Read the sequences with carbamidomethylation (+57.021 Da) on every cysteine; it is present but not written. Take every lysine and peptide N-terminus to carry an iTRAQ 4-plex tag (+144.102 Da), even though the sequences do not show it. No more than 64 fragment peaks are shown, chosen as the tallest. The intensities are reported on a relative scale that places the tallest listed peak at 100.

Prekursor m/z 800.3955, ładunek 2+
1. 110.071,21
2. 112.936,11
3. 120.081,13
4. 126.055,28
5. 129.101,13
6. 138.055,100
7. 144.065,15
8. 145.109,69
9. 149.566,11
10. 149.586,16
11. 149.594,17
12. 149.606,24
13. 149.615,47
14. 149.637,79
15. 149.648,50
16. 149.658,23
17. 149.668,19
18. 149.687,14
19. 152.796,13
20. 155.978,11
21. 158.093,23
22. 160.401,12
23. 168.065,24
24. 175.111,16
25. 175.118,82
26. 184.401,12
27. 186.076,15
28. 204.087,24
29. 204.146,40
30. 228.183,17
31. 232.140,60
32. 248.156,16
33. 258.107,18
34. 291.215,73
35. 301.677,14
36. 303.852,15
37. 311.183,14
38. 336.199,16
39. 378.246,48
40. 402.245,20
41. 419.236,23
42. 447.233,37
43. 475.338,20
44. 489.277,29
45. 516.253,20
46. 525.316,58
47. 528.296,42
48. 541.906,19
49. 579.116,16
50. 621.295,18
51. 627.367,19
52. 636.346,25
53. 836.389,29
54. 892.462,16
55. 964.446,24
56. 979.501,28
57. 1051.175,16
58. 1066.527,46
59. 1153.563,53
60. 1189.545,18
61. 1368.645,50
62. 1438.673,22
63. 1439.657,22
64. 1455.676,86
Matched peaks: y1 +R = 175.118, y4 +GIG = 402.245, y5 +S = 489.277, y6 +F = 636.346, y8 +QQ = 892.462, y9 +S = 979.501, y10 +S = 1066.527, y11 +S = 1153.563, b1 +S = 232.140, b3 +SQ = 447.233, b5 +SS = 621.295, b7 +SQ = 836.389, b8 +Q = 964.446, b12 = 1368.645, y1-17 = 158.093, b4-18 = 516.253, a1 = 204.146, a3 = 419.236, immonium F = 120.081, whole tag = 145.109
Sequences that fit:
#1 SSQSSSQQFSGIGR: 0.99
PTMs: only the fixed ones
Elemental formula: C62[13C]3H106N21[15N]O25
Mass error: -0.4 ppm
Matched intensity: 37%
From protein: Probable ATP-dependent RNA helicase DDX17 (Ddx17, Q501J6)
Position in protein: 592-605
Residues whose order the peaks leave open: S2-Q3, G11-I12

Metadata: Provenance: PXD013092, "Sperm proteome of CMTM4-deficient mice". The specimen is from Mus musculus. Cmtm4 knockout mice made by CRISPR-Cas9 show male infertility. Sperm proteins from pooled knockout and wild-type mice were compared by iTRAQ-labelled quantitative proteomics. Recorded for this sample: material: sperm; itraq mix: Cmtm4 knockout and wild type. Protein cleavage by trypsin. The instrument was Q Exactive.